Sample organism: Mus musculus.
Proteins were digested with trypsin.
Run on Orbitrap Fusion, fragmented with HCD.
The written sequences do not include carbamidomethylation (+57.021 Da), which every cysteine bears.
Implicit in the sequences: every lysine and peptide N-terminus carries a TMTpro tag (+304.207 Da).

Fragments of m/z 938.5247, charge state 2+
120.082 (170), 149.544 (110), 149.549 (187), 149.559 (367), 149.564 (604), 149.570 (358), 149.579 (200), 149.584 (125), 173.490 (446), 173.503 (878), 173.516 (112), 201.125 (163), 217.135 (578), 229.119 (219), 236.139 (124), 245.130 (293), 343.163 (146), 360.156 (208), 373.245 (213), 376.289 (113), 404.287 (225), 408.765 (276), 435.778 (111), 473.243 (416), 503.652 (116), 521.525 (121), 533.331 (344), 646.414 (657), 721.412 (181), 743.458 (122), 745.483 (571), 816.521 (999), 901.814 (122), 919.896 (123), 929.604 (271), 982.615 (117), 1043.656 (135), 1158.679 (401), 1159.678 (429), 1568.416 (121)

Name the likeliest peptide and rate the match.
* VEIVAINDPFIDLN | confident

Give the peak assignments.
immonium F (120.082), y2-NH3 (229.119), y3-H2O (343.163), int. DPF (360.156), a1 (376.289), b1 (404.287), int. DPFI (473.243), b2 (533.331), b3 (646.414), b4 (745.483), b5 (816.521), b6 (929.604), b7 (1043.656), b8 (1158.679), b8 M+1 (1159.678)

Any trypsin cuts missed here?
Zero.

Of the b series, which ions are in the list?
b1, b2, b3, b4, b5, b6, b7 and b8.